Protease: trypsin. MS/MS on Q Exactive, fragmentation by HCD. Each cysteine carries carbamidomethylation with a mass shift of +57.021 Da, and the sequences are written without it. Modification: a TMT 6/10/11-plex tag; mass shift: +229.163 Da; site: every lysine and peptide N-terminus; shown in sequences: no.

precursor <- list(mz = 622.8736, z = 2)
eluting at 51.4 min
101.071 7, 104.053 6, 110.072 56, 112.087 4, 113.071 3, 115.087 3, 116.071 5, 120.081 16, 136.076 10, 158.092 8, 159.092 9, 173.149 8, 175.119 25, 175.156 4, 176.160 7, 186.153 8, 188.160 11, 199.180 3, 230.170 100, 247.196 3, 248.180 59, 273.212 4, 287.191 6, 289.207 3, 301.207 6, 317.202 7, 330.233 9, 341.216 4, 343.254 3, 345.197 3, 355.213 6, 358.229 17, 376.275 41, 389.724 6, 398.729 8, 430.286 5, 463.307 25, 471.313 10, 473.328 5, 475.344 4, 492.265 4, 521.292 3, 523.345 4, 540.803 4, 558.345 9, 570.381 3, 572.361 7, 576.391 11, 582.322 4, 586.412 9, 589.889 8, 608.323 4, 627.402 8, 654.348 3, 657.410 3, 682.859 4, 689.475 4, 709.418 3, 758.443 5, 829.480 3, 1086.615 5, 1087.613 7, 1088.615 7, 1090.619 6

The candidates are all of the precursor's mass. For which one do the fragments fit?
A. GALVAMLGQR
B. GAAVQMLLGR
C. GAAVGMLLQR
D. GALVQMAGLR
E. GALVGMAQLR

GALVGMAQLR, choice E.

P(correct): 99%
Annotation: 101.071 (imm Q); 104.053 (imm M); 112.087 (imm R-NH3); 158.092 (y1-NH3); 175.119 (y1); 230.170 (cleaved tag); 287.191 (b1); 330.233 (a2); 358.229 (b2); 471.313 (b3); 570.381 (b4); 627.402 (b5); 758.443 (b6); 829.480 (b7)